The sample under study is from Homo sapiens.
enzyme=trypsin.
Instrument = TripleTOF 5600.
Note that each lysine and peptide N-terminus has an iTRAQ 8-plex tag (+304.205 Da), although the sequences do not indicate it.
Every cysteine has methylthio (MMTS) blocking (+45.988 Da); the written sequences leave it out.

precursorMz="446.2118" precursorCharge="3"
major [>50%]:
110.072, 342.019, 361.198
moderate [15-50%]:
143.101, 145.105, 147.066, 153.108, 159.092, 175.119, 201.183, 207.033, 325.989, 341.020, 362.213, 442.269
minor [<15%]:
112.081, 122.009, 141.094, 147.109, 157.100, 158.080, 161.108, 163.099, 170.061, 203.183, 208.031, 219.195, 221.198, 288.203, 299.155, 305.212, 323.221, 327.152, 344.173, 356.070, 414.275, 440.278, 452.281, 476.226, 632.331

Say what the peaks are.
175.119 y1, 361.198 y2, 476.226 y3, 442.269 b1, 344.173 y2-NH3, 414.275 a1, 110.072 immonium H, 159.092 immonium W, 305.212 cleaved tag

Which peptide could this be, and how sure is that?
1. HCNGVDWR (prob. 0.98)